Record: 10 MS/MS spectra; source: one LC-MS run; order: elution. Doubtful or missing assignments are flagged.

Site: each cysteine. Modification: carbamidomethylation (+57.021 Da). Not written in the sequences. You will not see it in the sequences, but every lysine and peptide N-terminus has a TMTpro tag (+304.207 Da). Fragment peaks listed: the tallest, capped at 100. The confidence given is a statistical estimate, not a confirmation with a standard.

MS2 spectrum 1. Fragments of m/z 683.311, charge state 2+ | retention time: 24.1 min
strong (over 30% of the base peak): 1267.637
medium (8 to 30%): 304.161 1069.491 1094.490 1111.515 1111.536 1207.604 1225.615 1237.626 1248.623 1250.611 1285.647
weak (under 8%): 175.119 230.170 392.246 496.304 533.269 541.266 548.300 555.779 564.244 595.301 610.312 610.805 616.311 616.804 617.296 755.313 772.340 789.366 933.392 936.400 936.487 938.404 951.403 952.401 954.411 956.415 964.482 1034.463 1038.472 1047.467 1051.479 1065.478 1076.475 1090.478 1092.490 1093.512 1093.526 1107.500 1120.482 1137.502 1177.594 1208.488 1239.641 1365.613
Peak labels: y1 = 175.119, y2 = 304.161, y4 = 564.244, b1 = 392.246, y6-H3PO4 = 789.366, b3-H3PO4 = 548.300, b6-H3PO4 = 964.482, b7-H3PO4 = 1093.526, p = 1365.613
Peptide: SSS(ph)RMEER
Assignment confidence: moderate, 65%
Not ruled out: SS(ph)SRMEER (very low, 20%)
The peaks do not settle the modification site.

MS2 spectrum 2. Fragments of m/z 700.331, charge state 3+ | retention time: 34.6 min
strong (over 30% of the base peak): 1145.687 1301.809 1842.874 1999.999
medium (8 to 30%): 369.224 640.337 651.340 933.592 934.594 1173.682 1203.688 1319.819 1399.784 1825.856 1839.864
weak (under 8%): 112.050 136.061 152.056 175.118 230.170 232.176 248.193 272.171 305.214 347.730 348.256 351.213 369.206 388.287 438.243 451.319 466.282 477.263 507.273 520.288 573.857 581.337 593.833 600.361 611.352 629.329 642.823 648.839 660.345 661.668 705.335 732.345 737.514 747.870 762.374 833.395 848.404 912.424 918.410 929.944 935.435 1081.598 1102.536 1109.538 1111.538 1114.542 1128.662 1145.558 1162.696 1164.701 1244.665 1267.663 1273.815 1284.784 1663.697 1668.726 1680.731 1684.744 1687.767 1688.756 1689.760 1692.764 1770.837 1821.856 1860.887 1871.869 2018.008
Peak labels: y1 = 175.118, y3^2+ = 347.730, y6^2+ = 520.288, y9^2+ = 648.839, y10^2+ = 732.345, b2 = 507.273, y11-H3PO4^2+ = 747.870, b4-H3PO4 = 705.335, b6-H3PO4 = 833.395, tag ion = 305.214
Peptide: SDES(ph)GAEETDKSR
Assignment confidence: high, 90%
Molecular formula: C69[13C]14H138N19[15N]4O37P
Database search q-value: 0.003

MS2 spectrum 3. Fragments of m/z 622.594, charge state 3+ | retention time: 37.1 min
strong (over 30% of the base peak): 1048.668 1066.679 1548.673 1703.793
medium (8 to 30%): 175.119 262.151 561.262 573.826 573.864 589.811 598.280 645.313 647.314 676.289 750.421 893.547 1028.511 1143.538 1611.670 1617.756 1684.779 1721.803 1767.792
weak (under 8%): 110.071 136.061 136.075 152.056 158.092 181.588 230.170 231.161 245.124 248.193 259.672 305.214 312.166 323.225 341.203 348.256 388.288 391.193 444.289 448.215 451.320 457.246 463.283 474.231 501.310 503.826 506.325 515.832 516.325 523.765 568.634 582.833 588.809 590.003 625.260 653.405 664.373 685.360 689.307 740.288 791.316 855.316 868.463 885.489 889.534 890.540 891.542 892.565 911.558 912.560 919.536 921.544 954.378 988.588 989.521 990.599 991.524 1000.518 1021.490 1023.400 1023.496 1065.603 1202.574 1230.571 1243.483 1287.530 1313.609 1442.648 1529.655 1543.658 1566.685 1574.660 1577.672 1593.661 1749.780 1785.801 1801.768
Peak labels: y1 = 175.119, y2 = 262.151, y3 = 391.193, y5 = 625.260, y6 = 740.288, y7 = 855.316, b1^2+ = 231.161, b2^2+ = 259.672, b3^2+ = 341.203, y1-NH3 = 158.092, y2-NH3 = 245.124, y4-CH4SO = 474.231, y5-CH4SO = 561.262, y6-CH4SO = 676.289, y7-CH4SO = 791.316, y8-CH4SO = 954.378, b2-NH3 = 501.310, b3-NH3 = 664.373, b4-H3PO4 = 750.421, b5-H3PO4^2+ = 457.246, b6-H3PO4 = 1028.511, b7-H3PO4 = 1143.538, b8-H3PO4 = 1230.571, b9-H3PO4^2+ = 689.307, a3 = 653.405, imm Y = 136.075, tag ion = 305.214
Peptide: RGYS(ph)YDDSM(ox)ESR
Assignment confidence: high, 90%
Molecular formula: C67[13C]7H114N19[15N]2O31PS
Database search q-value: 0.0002

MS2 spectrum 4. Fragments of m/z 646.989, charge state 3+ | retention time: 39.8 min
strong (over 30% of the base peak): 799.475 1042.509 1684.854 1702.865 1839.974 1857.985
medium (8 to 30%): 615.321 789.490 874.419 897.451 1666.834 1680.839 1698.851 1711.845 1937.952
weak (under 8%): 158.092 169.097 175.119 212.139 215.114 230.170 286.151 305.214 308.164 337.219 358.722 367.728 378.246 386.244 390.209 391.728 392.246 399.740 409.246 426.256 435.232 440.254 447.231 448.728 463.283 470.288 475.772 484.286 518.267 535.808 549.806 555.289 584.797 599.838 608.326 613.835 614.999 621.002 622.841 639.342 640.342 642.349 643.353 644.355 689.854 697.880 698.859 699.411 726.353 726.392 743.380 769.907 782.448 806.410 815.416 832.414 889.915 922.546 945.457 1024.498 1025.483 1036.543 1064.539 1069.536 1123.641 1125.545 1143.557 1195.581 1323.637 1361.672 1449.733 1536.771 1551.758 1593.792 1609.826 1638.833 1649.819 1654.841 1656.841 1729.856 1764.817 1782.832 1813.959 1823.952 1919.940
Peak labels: y1 = 175.119, y4 = 390.209, y5 = 447.231, y6 = 518.267, y7 = 615.321, y7^2+ = 308.164, y8 = 743.380, y9 = 874.419, y10 = 945.457, y11 = 1042.509, b1 = 392.246, b2 = 463.283, b4^2+ = 358.722, b5 = 897.451, y1-NH3 = 158.092, y2-NH3 = 215.114, y3-NH3 = 286.151, y8-NH3 = 726.353, y11-H2O = 1024.498, y11-NH3 = 1025.483, y12-H3PO4 = 1125.545, y14-H3PO4^2+ = 689.854, y15-H3PO4 = 1449.733, b4-NH3 = 699.411, b5-H3PO4 = 799.475, b7-H3PO4^2+ = 484.286, b8-H3PO4^2+ = 549.806, b9-H3PO4^2+ = 613.835, b11-H3PO4^2+ = 697.880, b12-H3PO4^2+ = 726.392, b13-H3PO4^2+ = 769.907, tag ion = 305.214
Peptide: SAPRT(ph)PAMQPAGSAGR
Assignment confidence: very high, 99%
Molecular formula: C71[13C]7H133N24[15N]2O27PS
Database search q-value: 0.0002

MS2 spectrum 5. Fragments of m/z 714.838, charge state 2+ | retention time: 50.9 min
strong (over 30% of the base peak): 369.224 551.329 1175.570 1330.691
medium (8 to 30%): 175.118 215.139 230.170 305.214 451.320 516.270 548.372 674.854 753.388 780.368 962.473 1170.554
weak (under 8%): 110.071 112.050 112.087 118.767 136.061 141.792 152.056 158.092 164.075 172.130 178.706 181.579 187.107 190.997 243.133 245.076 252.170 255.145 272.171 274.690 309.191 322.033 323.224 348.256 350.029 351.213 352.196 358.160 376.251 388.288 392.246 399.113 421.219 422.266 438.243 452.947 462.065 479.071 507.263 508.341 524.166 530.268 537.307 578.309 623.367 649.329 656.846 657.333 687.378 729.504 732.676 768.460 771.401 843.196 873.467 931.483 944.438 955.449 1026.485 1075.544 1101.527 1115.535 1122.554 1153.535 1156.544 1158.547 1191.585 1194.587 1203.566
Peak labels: y1 = 175.118, y2 = 272.171, y3 = 369.224, b1 = 376.251, b3 = 578.309, b5 = 780.368, y1-NH3 = 158.092, y2-NH3 = 255.145, y3-H2O = 351.213, y3-NH3 = 352.196, y4-H3PO4 = 438.243, y5-H3PO4 = 551.329, y7-H3PO4 = 753.388, y9-H3PO4 = 955.449, b7-H3PO4 = 962.473, a1 = 348.256, imm R-NH3 = 112.087, tag ion = 305.214
Peptide: ASDSDLS(ph)PPR
Assignment confidence: very high, 99%
Molecular formula: C50[13C]7H95N14[15N]2O24P
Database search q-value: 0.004

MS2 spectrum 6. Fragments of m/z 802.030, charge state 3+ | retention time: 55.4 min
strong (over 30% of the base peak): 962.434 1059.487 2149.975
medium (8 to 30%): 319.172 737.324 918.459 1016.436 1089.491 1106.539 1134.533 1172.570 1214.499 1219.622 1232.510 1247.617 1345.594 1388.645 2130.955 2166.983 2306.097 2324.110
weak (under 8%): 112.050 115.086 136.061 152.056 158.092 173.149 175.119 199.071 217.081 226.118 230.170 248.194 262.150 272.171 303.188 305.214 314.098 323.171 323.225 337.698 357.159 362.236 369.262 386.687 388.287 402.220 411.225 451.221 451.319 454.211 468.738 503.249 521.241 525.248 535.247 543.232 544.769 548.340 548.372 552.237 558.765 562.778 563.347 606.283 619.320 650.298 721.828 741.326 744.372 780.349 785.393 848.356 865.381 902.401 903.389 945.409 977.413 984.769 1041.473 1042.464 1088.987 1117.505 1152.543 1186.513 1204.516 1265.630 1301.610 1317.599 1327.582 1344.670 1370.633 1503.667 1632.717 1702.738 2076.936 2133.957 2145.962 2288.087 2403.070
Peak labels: y1 = 175.119, y2 = 262.150, y3 = 319.172, y5 = 535.247, y6 = 606.283, y7 = 737.324, y8 = 865.381, y9 = 962.434, y10 = 1059.487, y11 = 1172.570, y12 = 1301.610, y13 = 1388.645, y14 = 1503.667, y15 = 1632.717, b1 = 362.236, b3^2+ = 303.188, b4^2+ = 386.687, b6 = 1016.436, b7^2+ = 552.237, b8 = 1232.510, b9 = 1345.594, b10^2+ = 721.828, y1-NH3 = 158.092, y8-NH3 = 848.356, y9-NH3 = 945.409, y10-H2O = 1041.473, y10-NH3 = 1042.464, y10-H2O^2+ = 521.241, y13-H2O = 1370.633, b4-H3PO4^2+ = 337.698, b5-H3PO4^2+ = 402.220, b6-H3PO4 = 918.459, b7-H3PO4^2+ = 503.249, b7-H2O^2+ = 543.232, b8-H3PO4 = 1134.533, b8-H2O = 1214.499, b9-H3PO4 = 1247.617, b9-H2O = 1327.582, b10-H3PO4 = 1344.670, b12-H3PO4^2+ = 785.393, a8 = 1204.516, a9 = 1317.599, internal-SE-H2O = 199.071, internal-SE = 217.081, internal-PQ = 226.118, internal-PPQ = 323.171, internal-PQM = 357.159, internal-PPQM = 454.211, internal-PPQMA = 525.248, tag ion = 305.214
Peptide: GSRS(ph)EDSELPPQMASEGSR
Assignment confidence: high, 90%
Not ruled out: GS(ph)RSEDSELPPQMASEGSR (very low, 5%)
The peaks do not settle the modification site.
Molecular formula: C87[13C]7H156N27[15N]2O40PS
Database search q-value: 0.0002

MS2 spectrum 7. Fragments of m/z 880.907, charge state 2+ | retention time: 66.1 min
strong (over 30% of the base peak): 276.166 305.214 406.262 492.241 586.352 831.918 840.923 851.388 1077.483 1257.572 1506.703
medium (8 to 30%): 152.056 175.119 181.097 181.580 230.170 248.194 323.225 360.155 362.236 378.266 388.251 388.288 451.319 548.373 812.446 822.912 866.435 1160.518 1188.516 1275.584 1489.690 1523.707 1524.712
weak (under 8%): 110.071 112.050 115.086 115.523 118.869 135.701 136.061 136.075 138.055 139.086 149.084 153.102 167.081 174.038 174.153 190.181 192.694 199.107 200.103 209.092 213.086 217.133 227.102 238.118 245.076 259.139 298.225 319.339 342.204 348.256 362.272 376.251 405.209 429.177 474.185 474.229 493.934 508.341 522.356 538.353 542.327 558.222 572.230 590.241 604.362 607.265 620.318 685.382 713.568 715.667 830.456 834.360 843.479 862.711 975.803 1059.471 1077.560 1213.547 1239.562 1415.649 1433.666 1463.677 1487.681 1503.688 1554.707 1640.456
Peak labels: y1 = 175.119, y2 = 276.166, y3 = 405.209, y4 = 492.241, y5 = 607.265, y7 = 851.388, y9 = 1077.483, b1 = 406.262, y2-NH3 = 259.139, y4-H2O = 474.229, y5-NH3 = 590.241, y7-NH3 = 834.360, y9-H2O = 1059.471, y10-H3PO4 = 1160.518, y11-H3PO4 = 1257.572, b3-H3PO4 = 586.352, b5-H3PO4 = 812.446, a1 = 378.266, p-H3PO4^2+ = 831.918, internal-PE-CO = 199.107, internal-PE-H2O = 209.092, internal-PE = 227.102, internal-PFD = 360.155, tag ion = 305.214
Peptide: TPT(ph)PEPFDSETR
Assignment confidence: very high, 99%
Molecular formula: C67[13C]7H115N16[15N]2O29P
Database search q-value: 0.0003

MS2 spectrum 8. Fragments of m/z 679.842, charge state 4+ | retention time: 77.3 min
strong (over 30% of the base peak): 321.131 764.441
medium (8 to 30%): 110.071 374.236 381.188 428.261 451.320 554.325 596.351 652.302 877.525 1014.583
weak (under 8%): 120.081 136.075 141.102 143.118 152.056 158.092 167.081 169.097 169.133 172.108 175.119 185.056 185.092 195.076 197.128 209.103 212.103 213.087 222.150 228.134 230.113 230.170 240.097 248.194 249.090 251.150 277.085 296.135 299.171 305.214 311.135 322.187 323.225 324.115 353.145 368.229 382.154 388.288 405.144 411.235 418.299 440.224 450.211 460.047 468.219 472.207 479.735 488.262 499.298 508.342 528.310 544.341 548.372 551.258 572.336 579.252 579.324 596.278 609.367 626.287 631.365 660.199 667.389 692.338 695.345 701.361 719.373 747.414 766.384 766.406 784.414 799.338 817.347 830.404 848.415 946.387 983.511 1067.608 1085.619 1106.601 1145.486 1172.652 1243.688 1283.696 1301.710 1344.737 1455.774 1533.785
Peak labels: y1 = 175.119, y4 = 428.261, y5 = 499.298, y6 = 596.351, y7 = 667.389, y8 = 764.441, y9 = 877.525, y10 = 1014.583, y11 = 1085.619, y12 = 1172.652, y13 = 1243.688, y14 = 1344.737, b1 = 472.207, b4 = 817.347, b5 = 946.387, b7 = 1145.486, y1-NH3 = 158.092, y4-NH3 = 411.235, y6-NH3 = 579.324, y8-NH3 = 747.414, y15-NH3 = 1455.774, b2-H2O = 551.258, b3-H3PO4 = 572.336, b3-H2O = 652.302, b4-H3PO4 = 719.373, b4-H2O = 799.338, b5-H3PO4 = 848.415, internal-PA-CO = 141.102, internal-PA = 169.097, internal-PV-CO = 169.133, internal-PV = 197.128, internal-AH = 209.103, internal-QT-H2O = 212.103, internal-VQ = 228.134, internal-QT = 230.113, internal-TM(ox) = 249.090, internal-HL = 251.150, internal-M(ox)E = 277.085, internal-SAH = 296.135, internal-QAV = 299.171, internal-AHL = 322.187, internal-M(ox)EQ = 405.144, imm H = 110.071, tag ion = 305.214
Peptide: S(ph)PTM(ox)EQAVQTASAHLPAPAPVGR
Assignment confidence: very high, 99%
Molecular formula: C107[13C]7H188N31[15N]2O39PS
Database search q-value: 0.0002

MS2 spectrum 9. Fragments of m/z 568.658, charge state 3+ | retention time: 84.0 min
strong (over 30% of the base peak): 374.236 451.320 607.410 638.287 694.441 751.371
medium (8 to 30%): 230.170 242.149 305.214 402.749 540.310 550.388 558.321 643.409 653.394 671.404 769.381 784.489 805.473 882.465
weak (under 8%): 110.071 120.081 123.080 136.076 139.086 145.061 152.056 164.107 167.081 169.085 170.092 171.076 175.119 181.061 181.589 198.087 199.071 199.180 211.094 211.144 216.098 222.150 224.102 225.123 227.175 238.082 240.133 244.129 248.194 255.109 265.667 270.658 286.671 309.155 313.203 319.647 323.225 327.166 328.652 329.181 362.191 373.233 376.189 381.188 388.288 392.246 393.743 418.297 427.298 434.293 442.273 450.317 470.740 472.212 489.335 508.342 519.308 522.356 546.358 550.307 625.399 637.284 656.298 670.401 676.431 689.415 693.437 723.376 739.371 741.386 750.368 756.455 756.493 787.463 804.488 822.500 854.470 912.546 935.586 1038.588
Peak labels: y1 = 451.320, y2 = 550.388, y3 = 607.410, y4 = 694.441, y5 = 822.500, y6 = 935.586, b1 = 472.212, b3 = 656.298, b4 = 769.381, b5 = 882.465, y1-NH3 = 434.293, y4-H2O = 676.431, y5-H2O = 804.488, y5-NH3 = 805.473, y5-H2O^2+ = 402.749, b3-H3PO4 = 558.321, b3-H2O = 638.287, b4-H3PO4 = 671.404, b4-H2O = 751.371, b5-H3PO4 = 784.489, b6-H3PO4 = 912.546, a4 = 741.386, a5 = 854.470, internal-SG = 145.061, internal-QS-H2O = 198.087, internal-LL-CO = 199.180, internal-QS = 216.098, internal-LL = 227.175, internal-LQ = 242.149, internal-SGV = 244.129, internal-LQS = 329.181, tag ion = 305.214
Peptide: S(ph)PSLLQSGVK
Assignment confidence: very high, 99%
Molecular formula: C60[13C]14H129N14[15N]4O24P
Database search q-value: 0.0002

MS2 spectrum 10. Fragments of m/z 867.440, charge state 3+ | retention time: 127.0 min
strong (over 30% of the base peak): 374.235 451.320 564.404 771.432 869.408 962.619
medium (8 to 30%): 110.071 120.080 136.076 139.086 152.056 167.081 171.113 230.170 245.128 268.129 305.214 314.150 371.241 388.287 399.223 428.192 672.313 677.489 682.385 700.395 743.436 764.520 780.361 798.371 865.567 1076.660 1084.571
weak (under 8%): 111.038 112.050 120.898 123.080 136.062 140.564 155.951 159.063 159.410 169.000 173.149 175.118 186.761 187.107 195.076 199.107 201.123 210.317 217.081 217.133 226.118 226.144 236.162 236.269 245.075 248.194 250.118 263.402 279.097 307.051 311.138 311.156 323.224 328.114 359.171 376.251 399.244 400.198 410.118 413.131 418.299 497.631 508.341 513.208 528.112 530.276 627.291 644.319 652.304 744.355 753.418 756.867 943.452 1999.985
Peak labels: y1 = 451.320, y2 = 564.404, y3 = 677.489, y4 = 764.520, y5 = 865.567, y6 = 962.619, y7 = 1076.660, b4 = 798.371, b5 = 869.408, b3-H2O = 652.304, b4-H3PO4 = 700.395, b4-H2O = 780.361, b5-H3PO4 = 771.432, internal-PT-CO = 171.113, internal-PT = 199.107, internal-SL = 201.123, internal-PF-CO = 217.133, internal-PF = 245.128, internal-PFN = 359.171, internal-PTSL = 399.223, imm F = 120.080, tag ion = 305.214
Peptide: S(ph)PTQAPFS(ph)PFNPTSLIK
Assignment confidence: very high, 99%
Molecular formula: C101[13C]14H182N22[15N]4O37P2
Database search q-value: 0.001

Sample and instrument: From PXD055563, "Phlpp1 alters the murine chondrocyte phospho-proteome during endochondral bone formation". In terms of species, the sample is from Mus musculus. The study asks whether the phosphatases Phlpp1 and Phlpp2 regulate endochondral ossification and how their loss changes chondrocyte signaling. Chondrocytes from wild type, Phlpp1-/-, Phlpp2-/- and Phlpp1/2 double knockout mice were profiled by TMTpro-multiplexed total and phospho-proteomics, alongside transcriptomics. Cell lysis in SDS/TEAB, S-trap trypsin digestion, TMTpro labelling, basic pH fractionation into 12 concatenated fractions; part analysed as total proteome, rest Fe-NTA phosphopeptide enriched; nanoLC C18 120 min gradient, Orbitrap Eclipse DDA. Sample conditions: material: chondrocytes; extract: phosphopeptide enriched (Fe-NTA); fraction: 04. Digestion was done with trypsin.